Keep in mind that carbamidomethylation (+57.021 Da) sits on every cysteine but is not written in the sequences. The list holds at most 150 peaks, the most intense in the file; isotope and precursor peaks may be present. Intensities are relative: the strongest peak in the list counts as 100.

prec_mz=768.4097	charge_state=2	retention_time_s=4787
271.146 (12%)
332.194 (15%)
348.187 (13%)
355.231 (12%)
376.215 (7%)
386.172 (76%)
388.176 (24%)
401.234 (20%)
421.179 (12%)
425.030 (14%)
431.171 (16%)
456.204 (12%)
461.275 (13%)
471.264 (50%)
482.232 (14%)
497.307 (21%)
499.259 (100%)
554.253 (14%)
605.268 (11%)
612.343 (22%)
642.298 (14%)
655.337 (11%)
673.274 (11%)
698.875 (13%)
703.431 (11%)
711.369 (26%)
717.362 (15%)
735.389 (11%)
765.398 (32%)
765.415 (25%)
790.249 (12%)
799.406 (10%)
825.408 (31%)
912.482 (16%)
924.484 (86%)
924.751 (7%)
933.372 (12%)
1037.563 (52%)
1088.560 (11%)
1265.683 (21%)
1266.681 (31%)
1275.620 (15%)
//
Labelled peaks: 271.15 b2, 348.19 y3, 386.17 b3, 471.26 a4, 499.26 b4, 612.34 b5, 711.37 y6, 825.41 y7, 912.48 b8, 924.48 y8, 1037.56 y9, 1265.68 y11, 1266.68 y11 iso1
Candidate: [Delta:H(2)C(2)]-LMDLIVNSLYSNK
Est. probability: 85%
Modifications: an acetaldehyde adduct on the N-terminus
Precursor mass error: -1.1 ppm
Explained intensity: 56%
Backbone bonds with an ion: 8 of 12
Measured neutral mass: 1534.805 Da

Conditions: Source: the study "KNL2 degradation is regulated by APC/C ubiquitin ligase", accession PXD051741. The biological source of the sample is Arabidopsis thaliana. GS-tagged KNL2 was affinity-purified on IgG magnetic beads from PSB-D cell extracts, separated by SDS-PAGE, and the gel lanes were sliced and digested in-gel with trypsin. Peptides were run on a C18 nanoLC coupled to a maXis plus UHR-QTOF with DDA and CID. Recorded for this sample: extract: IgG bead affinity purification, in-gel tryptic digest. enzyme=trypsin. Acquisition was done on maXis.